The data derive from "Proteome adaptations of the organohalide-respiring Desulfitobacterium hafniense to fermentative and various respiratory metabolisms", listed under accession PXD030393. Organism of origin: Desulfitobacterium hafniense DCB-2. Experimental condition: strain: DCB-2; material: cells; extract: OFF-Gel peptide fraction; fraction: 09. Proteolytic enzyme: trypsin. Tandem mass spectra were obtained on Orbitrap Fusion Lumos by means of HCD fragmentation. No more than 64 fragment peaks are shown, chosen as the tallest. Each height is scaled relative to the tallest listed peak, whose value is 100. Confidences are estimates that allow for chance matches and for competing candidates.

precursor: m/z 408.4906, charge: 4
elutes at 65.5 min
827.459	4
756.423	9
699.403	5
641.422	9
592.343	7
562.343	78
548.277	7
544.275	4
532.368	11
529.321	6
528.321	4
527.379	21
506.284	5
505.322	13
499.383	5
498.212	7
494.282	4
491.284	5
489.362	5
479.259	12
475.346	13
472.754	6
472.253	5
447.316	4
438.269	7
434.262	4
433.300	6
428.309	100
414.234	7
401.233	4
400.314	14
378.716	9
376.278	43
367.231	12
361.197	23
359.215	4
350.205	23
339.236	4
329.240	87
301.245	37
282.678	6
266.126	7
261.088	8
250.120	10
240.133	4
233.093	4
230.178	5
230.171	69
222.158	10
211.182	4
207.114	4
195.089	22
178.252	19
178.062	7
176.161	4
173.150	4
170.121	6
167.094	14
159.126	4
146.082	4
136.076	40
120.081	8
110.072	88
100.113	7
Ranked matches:
1. (tmt)-VVVNYAGHGEK(tmt) (confident)
Modified residues: a TMT 6/10/11-plex tag on the N-terminus and a TMT 6/10/11-plex tag on K11
Mass error: +5.4 ppm
Intensity explained: 71%
Backbone bonds with an ion: 10 of 10
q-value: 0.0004
Measured neutral mass: 1629.933 Da
Residues whose order the peaks leave open: none
Peaks accounted for:
827.459	4 [y6]
756.423	9 [y5]
699.403	5 [y4]
641.422	9 [b4]
592.343	7 [n/a]
562.343	78 [y3]
548.277	7 [n/a]
544.275	4 [y8-NH3^2+]
532.368	11 [n/a]
529.321	6 [n/a]
528.321	4 [n/a]
527.379	21 [b3]
506.284	5 [n/a]
505.322	13 [y2]
499.383	5 [a3]
498.212	7 [n/a]
494.282	4 [n/a]
491.284	5 [n/a]
489.362	5 [n/a]
479.259	12 [n/a]
475.346	13 [n/a]
472.754	6 [n/a]
472.253	5 [n/a]
447.316	4 [n/a]
438.269	7 [n/a]
434.262	4 [n/a]
433.300	6 [n/a]
428.309	100 [b2]
414.234	7 [y6^2+]
401.233	4 [n/a]
400.314	14 [a2]
378.716	9 [y5^2+]
376.278	43 [y1]
367.231	12 [n/a]
361.197	23 [n/a]
359.215	4 [n/a]
350.205	23 [y4^2+]
339.236	4 [n/a]
329.240	87 [b1]
301.245	37 [a1]
282.678	6 [n/a]
266.126	7 [internal-AGH]
261.088	8 [n/a]
250.120	10 [n/a]
240.133	4 [n/a]
233.093	4 [n/a]
230.178	5 [n/a]
230.171	69 [cleaved tag]
222.158	10 [n/a]
211.182	4 [n/a]
207.114	4 [n/a]
195.089	22 [internal-GH]
178.252	19 [n/a]
178.062	7 [n/a]
176.161	4 [n/a]
173.150	4 [n/a]
170.121	6 [n/a]
167.094	14 [internal-GH-CO]
159.126	4 [n/a]
146.082	4 [n/a]
136.076	40 [immonium Y]
120.081	8 [n/a]
110.072	88 [immonium H]
100.113	7 [n/a]